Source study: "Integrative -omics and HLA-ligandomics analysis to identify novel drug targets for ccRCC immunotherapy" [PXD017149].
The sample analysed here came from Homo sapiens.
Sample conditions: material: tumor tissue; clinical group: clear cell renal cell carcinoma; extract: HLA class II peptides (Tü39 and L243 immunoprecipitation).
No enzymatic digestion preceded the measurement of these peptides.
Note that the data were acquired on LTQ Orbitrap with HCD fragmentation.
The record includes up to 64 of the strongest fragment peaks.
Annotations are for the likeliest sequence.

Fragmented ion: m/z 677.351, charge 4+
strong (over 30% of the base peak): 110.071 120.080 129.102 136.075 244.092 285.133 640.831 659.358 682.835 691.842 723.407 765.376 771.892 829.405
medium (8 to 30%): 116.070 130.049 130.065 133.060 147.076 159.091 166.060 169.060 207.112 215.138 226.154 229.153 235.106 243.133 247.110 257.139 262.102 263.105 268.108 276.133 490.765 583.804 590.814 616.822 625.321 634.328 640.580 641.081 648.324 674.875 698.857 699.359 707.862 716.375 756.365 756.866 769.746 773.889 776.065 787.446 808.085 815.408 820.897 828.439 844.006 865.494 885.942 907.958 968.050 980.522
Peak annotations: {"H immonium": 110.07, "y1": 116.07, "F immonium": 120.08, "Y immonium": 136.08, "a2": 257.14, "b2": 285.13, "y20^4": 640.58, "y20^4 isotope": 640.83, "y20^4 2nd isotope": 641.08, "y10^2": 659.36, "y11^2": 723.41, "y18^3": 769.75, "y12^2": 787.45, "y19^3": 808.09, "y13^2": 844.01, "y15^2": 968.05}
Sequences that fit:
- FHDNEETFLKKYLYEIARRHP | 90%
Chemical formula: C125H184N34O34
Backbone bonds with an ion: 9 of 20
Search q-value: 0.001
From protein: Albumin (ALB, P02768)
Neutral mass: 2705.375 Da